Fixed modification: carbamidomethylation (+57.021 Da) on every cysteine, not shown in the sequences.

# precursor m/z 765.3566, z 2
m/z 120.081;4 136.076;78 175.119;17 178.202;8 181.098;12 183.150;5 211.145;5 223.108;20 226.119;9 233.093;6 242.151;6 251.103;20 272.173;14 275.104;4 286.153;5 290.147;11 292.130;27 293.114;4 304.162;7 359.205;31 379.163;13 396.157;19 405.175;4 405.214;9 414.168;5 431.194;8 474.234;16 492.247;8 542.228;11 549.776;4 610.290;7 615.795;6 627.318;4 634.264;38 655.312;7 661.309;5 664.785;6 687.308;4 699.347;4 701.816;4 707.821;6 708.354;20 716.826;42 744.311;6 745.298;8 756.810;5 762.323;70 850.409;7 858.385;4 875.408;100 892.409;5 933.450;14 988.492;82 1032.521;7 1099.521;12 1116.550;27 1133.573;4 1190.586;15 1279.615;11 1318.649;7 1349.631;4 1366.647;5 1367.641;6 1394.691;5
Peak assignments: 136.08 (imm. Y) | 175.12 (y1) | 223.11 (a2) | 233.09 (b2-H2O) | 242.15 (int QL) | 251.10 (b2) | 272.17 (y2) | 292.13 (int YQ) | 359.21 (y3) | 379.16 (int SYQ) | 396.16 (b3-H2O) | 405.21 (int YQL) | 414.17 (b3) | 474.23 (y4) | 492.25 (int SYQL) | 542.23 (b4) | 549.78 (y9-H2O++) | 627.32 (a5) | 634.26 (y5) | 655.31 (b5) | 744.31 (y6-H2O) | 745.30 (y6-NH3) | 762.32 (y6) | 858.39 (y7-NH3) | 875.41 (y7) | 988.49 (y8) | 1099.52 (y9-NH3) | 1116.55 (y9) | 1279.62 (y10) | 1349.63 (y11-NH3) | 1366.65 (y11) | 1367.64 (y11 M+1)
Match: YSYQLLQCDSPR
Match probability: 0.99
Elemental formula: C66H100N18O22S | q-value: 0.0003 | Species: Homo sapiens

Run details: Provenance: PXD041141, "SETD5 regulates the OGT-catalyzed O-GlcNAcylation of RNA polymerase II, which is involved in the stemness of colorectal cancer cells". Species sampled: Homo sapiens. Conditions of this sample: strain: HEK293T; material: cells, anti-FLAG immunoprecipitate (SETD5 gel band); genotype: Flag-SETD5 and OGT overexpression; treatment: Thiamet-G (OGA inhibitor); extract: anti-FLAG immunoprecipitation, in-gel tryptic digest. Proteins were subjected to digestion with trypsin. The instrument was Orbitrap Fusion Lumos, and the fragmentation method was HCD.